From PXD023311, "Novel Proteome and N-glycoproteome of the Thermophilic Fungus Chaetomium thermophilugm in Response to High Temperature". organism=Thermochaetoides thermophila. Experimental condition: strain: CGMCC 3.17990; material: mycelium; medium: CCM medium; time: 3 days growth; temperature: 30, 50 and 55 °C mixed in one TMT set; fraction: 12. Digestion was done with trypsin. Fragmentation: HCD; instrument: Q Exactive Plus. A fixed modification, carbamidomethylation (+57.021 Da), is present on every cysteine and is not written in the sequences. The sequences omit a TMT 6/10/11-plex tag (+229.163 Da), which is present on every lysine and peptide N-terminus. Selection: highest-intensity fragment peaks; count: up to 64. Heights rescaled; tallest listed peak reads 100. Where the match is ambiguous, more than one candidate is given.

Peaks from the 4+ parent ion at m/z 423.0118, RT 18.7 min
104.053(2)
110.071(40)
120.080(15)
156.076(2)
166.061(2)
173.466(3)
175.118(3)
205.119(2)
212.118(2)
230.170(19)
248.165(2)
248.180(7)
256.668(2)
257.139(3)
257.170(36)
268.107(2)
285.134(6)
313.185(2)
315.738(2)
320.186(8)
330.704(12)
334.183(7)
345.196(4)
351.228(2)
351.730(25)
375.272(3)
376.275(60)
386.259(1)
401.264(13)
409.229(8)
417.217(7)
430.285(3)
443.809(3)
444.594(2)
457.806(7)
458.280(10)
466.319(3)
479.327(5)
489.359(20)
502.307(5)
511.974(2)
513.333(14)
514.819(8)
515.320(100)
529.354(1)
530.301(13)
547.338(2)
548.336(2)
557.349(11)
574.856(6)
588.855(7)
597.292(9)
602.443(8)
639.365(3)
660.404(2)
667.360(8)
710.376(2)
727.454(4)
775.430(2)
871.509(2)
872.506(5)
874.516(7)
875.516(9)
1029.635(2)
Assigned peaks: Imm-H (110.071), Imm-F (120.080), whole tag (230.170), int(FH-CO) (257.139), y2²⁺ (257.170), int(FH) (285.134), y3²⁺ (330.704), b2²⁺ (351.730), y1 (376.275), b3²⁺ (401.264), b4²⁺ (457.806), y2 (513.333), b5²⁺ (515.320), b6²⁺ (588.855), y3 (660.404), y4 (775.430), b5 (1029.635)
Peptide call: KDVLDFHK
Certainty: high
Next best: none in contention
Formula: C70[13C]12H132N15[15N]3O19; Monoisotopic mass: 1688.0230 Da; Precursor error: -2.9 ppm; Matched intensity: 62%; Bonds covered: 6 of 7; Residues whose order the peaks leave open: K1-D2
Likely interfering peptide: DIVIGMPHR (3+), giving y1 (175.118), y3 (409.229), b2 (458.280), b3 (557.349), y5 (597.292), y6 (710.376), b5 (727.454)